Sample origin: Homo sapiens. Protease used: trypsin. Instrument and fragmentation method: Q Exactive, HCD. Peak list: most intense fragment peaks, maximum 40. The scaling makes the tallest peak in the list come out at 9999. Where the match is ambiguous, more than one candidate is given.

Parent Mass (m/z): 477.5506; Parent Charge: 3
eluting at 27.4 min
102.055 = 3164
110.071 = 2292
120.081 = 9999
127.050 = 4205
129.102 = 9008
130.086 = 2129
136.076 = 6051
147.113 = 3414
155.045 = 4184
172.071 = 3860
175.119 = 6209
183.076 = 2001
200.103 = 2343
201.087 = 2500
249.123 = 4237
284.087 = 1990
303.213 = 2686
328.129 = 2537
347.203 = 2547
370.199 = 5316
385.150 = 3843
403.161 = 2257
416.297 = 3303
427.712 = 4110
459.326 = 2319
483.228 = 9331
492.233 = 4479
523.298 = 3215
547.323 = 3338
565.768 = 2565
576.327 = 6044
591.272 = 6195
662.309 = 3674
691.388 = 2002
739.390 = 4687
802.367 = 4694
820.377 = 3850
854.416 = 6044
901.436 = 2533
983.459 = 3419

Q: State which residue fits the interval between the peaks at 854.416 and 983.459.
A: Here the gap is 129.043, a match for glutamate (E) with its residue mass of 129.043.

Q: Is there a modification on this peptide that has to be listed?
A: Reportable modification: yes; carbamidomethylation on C8.

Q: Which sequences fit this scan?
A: GNEFEDYC(+57.02)LKR (0.99)

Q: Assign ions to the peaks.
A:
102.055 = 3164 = E immonium
110.071 = 2292 = unknown
120.081 = 9999 = F immonium
127.050 = 4205 = unknown
129.102 = 9008 = unknown
130.086 = 2129 = unknown
136.076 = 6051 = Y immonium
147.113 = 3414 = unknown
155.045 = 4184 = b2-NH3
172.071 = 3860 = b2
175.119 = 6209 = y1
183.076 = 2001 = unknown
200.103 = 2343 = unknown
201.087 = 2500 = unknown
249.123 = 4237 = unknown
284.087 = 1990 = b3-NH3
303.213 = 2686 = y2
328.129 = 2537 = unknown
347.203 = 2547 = unknown
370.199 = 5316 = y5^2
385.150 = 3843 = unknown
403.161 = 2257 = unknown
416.297 = 3303 = y3
427.712 = 4110 = y6^2
459.326 = 2319 = unknown
483.228 = 9331 = y7-H2O^2
492.233 = 4479 = y7^2
523.298 = 3215 = unknown
547.323 = 3338 = unknown
565.768 = 2565 = y8^2
576.327 = 6044 = y4
591.272 = 6195 = unknown
662.309 = 3674 = unknown
691.388 = 2002 = unknown
739.390 = 4687 = y5
802.367 = 4694 = unknown
820.377 = 3850 = unknown
854.416 = 6044 = y6
901.436 = 2533 = unknown
983.459 = 3419 = y7

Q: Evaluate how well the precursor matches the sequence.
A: The m/z calculates to 477.5505, so the error is +0.2 ppm.

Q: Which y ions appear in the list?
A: y1, y2, y3, y4, y5, y6, y7 and y8.

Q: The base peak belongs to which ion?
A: Ion F immonium is the peak at m/z 120.081: the immonium ion of phenylalanine.

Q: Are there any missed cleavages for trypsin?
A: The chain stayed uncut after K10, which makes 1.